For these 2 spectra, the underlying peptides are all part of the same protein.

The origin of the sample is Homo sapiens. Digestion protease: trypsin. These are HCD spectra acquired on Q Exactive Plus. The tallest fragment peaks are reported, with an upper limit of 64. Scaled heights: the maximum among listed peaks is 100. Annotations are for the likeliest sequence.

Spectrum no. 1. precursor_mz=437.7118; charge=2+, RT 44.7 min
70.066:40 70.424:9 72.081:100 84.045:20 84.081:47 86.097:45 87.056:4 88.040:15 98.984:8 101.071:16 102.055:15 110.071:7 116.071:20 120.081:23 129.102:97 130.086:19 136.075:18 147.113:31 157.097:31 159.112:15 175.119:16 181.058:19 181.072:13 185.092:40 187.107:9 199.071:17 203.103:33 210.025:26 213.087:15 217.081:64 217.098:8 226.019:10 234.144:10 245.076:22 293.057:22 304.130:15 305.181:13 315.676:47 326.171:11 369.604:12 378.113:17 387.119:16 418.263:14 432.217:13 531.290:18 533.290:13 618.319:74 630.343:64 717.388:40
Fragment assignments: y1 147.113 | y2 234.144 | y3 305.181 | y4 418.263 | y5 533.290 | y6 630.343 | y6++ 315.676 | b2 245.076 | y1-H2O 129.102 | y1-NH3 130.086 | a1 88.040 | a2 217.081 | int. PDI 326.171 | imm P 70.066 | imm E-H2O 84.045 | imm K-NH3 84.081 | imm L/I 86.097 | imm E 102.055
Assignment: DEPDIASK
P(correct): 99%

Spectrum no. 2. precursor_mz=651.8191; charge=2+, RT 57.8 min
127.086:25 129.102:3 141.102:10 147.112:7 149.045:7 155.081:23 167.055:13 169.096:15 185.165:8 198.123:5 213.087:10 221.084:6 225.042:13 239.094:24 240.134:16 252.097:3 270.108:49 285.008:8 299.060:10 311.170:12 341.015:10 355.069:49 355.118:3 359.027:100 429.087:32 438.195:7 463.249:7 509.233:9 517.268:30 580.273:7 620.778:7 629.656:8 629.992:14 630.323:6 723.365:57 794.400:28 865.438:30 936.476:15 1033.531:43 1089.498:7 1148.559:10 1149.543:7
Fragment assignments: y1 147.112 | y4 463.249 | y6 723.365 | y7 794.400 | y8 865.438 | y9 936.476 | y10 1033.531 | y10++ 517.268 | y11 1148.559 | b2 155.081 | b3 270.108 | b5 438.195 | b6 509.233 | b7 580.273 | y1-H2O 129.102 | b3-H2O 252.097 | a2 127.086 | int. PA-CO 141.102 | int. PA 169.096 | int. PD 213.087 | int. PAA 240.134 | int. PAAA 311.170
Assignment: GPDPAAAPYSTQK
P(correct): 99%

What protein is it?
Protein ITPRID2 (ITPRID2, P28290).

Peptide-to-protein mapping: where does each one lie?
DEPDIASK (192-199), GPDPAAAPYSTQK (935-947).

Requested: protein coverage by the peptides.
21 of 1259 residues; coverage 2%.